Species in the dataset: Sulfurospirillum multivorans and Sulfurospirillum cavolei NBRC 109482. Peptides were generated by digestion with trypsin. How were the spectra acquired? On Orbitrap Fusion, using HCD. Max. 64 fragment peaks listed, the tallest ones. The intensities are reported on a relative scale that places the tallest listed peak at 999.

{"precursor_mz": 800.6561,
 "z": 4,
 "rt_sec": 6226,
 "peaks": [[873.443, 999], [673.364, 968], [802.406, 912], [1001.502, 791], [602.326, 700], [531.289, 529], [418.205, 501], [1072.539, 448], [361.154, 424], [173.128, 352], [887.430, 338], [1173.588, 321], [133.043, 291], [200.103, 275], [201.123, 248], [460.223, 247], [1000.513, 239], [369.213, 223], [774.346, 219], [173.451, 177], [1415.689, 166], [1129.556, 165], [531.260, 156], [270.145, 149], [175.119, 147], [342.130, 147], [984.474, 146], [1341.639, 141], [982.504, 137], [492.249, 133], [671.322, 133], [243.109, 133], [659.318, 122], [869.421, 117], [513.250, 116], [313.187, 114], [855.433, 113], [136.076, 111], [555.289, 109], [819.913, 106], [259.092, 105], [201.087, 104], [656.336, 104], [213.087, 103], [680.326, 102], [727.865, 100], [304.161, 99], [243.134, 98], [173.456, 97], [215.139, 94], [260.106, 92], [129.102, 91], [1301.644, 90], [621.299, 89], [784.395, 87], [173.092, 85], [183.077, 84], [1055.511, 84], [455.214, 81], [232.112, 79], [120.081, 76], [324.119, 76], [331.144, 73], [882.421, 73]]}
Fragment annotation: 175.119 y1 +R, 304.161 y2 +E, 418.205 y3 +N, 531.289 y4 +I, 602.326 y5 +A, 673.364 y6 +A, 802.406 y7 +E, 873.443 y8 +A, 1001.502 y9 +Q, 1072.539 y10 +A, 1173.588 y11 +T, 1301.644 y12 +Q, 1415.689 y13 +N, 201.123 b2 +SL, 361.154 b3 +C[+57.0215], 460.223 b4 +V, 531.260 b5 +A, 659.318 b6 +Q, 774.346 b7 +D, 887.430 b8 +L, 1000.513 b9 +L, 1129.556 b10 +E, 656.336 y6-17, 784.395 y7-18, 855.433 y8-18, 984.474 y9-17, 492.249 y9-18^2+, 1055.511 y10-17, 819.913 y15-18^2+, 513.250 b5-18, 869.421 b8-18, 982.504 b9-18, 1341.639 b12-18, 173.128 a2, 173.092 internal TA, 183.077 internal AE-18, 200.103 internal AQ, 201.087 internal AE, 215.139 internal TI, 232.112 internal C[+57.0215]V-28, 243.109 internal NQ, 243.134 internal LE, 259.092 internal EE, 260.106 internal C[+57.0215]V, 313.187 internal IAQ, 331.144 internal C[+57.0215]VA, 133.043 immonium C(cam)
What it could be:
1. SLC[+57.0215]VAQDLLEETIAQLNQTAQAEAAINER - confident
Precursor mass error: +3.9 ppm
Cleavages seen: 22 of 28
Species: Sulfurospirillum multivorans
Precursor neutral mass: 3198.595 Da
Residues the ladder does not order: S1-L2, E11-L16